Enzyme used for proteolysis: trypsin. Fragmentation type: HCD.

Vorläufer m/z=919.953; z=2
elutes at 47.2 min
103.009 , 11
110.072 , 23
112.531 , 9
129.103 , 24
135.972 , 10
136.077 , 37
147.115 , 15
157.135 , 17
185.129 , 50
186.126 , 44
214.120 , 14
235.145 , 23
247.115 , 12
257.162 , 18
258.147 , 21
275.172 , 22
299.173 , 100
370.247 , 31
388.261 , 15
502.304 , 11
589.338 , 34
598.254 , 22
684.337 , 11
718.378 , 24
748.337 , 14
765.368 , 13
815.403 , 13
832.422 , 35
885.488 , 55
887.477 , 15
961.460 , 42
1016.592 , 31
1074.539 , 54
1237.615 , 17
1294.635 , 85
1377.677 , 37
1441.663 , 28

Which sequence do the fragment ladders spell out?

The precursor sits at m/z 919.953 with charge 2+, so the neutral mass is 1837.891 Da.

Reading from the C-terminal end, the y series starts at water plus a proton (19.018):
y1 147.115: +128.097 = K
y2 275.172: +128.057 = Q
y3 388.261: +113.089 = L/I
y4 502.304: +114.043 = N
y5 589.338: +87.034 = S
y6 718.378: +129.040 = E
y7 832.422: +114.044 = N
y8 961.460: +129.038 = E
y9 1074.539: +113.079 = L/I
y10 1237.615: +163.076 = Y
y11 1294.635: +57.020 = G
y12 1441.663: +147.028 = M(+15.99)
Difference between MH+ and the last y ion: 397.24 = a gap (residues unknown)

b fragments, read from the N-terminus, starting with one proton (1.007):
b2 185.129: +184.122 = possibly A + L/I
b3 299.173: +114.044 = N
b? 765.368: +466.195 = a gap (residues unknown)

From b 299.173, y 1441.663 and the neutral mass: 99.07 = V

Combined: <gap 184.122>NVM[+15.9949]GYLENESNLQK. These steps give only the mass of each gap. I and L are not distinguished.

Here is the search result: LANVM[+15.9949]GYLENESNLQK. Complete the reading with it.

184.122: LA, 184.121 by calculation
The peptide's calculated mass is 1837.888 Da.

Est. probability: 99%
Assigned peaks:
129.103	y1-H2O
136.077	immonium Y
147.115	y1
157.135	a2
185.129	b2
186.126	int. NV-CO
214.120	int. NV
247.115	int. VM[+15.9949]
257.162	y2-H2O
258.147	y2-NH3
275.172	y2
299.173	b3
370.247	y3-H2O
388.261	y3
502.304	y4
589.338	y5
718.378	y6
748.337	b7-NH3
765.368	b7
815.403	y7-NH3
832.422	y7
961.460	y8
1074.539	y9
1237.615	y10
1294.635	y11
1377.677	y12-CH4SO
1441.663	y12